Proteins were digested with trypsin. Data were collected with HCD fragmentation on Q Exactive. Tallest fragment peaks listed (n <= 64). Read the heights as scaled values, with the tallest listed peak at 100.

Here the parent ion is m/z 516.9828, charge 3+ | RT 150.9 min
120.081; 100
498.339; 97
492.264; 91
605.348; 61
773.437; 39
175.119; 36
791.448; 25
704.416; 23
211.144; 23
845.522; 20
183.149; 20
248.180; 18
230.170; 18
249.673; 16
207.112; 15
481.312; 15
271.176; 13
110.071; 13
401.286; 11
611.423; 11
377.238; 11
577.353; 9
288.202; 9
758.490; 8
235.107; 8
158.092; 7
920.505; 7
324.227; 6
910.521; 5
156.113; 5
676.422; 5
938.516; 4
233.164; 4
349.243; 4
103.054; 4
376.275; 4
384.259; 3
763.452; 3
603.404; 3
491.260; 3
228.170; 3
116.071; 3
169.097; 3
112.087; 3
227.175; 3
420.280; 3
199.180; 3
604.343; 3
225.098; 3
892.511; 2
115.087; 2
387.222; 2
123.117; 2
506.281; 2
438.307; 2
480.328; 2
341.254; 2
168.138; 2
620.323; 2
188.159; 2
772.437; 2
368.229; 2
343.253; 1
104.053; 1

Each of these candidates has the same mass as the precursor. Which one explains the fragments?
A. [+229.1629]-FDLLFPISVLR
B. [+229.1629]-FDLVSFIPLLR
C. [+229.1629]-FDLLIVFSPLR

Answer B: [+229.1629]-FDLVSFIPLLR. b and y ions matched in the spectrum: 5 for A, 14 for B and 5 for C.

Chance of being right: 99%
Fragment assignments:
175.119	y1+
288.202	y2+
401.286	y3+
498.339	y4+
249.673	y4++
611.423	y5+
758.490	y6+
845.522	y7+
377.238	b1+
492.264	b2+
605.348	b3+
704.416	b4+
791.448	b5+
938.516	b6+
158.092	y1-NH3+
271.176	y2-NH3+
384.259	y3-NH3+
480.328	y4-H2O+
481.312	y4-NH3+
773.437	b5-H2O+
920.505	b6-H2O+
349.243	a1+
577.353	a3+
676.422	a4+
763.452	a5+
910.521	a6+
183.149	int. IP-CO
199.180	int. LL-CO
207.112	int. SF-CO
211.144	int. IP
227.175	int. LL
235.107	int. SF
324.227	int. IPL
112.087	Imm-R-NH3
120.081	Imm-F
230.170	whole tag